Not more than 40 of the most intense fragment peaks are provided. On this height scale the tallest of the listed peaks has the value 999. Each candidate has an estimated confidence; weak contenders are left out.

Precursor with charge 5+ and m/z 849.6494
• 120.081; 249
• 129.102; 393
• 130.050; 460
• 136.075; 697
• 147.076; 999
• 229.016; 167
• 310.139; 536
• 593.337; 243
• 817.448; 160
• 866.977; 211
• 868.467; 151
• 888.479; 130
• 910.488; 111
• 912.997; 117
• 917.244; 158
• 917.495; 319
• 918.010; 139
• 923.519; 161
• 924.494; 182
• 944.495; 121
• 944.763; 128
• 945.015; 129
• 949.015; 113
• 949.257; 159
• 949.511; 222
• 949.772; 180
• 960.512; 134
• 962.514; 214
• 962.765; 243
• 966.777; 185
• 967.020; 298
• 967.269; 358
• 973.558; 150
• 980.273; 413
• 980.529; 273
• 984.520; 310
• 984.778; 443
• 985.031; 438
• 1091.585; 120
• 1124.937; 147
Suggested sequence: KLHVDPENFRLLGNVLVC(cam)VLAHHFGKEFTPPVQAAYQ
Estimated confidence: 60%
Runners-up: something unlisted, 40%
Annotation:
m/z 147.08: y1
m/z 310.14: y2
m/z 593.34: b5
m/z 817.45: b14^2
m/z 866.98: b15^2
m/z 923.52: b16^2
m/z 130.05: y1-17
m/z 120.08: immonium F
m/z 136.08: immonium Y

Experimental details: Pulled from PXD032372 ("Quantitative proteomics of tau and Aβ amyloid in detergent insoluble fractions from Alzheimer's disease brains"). The sample analysed here came from Homo sapiens. The protease here was Lys-N. The instrument in this experiment was Orbitrap Eclipse; ions were fragmented by HCD.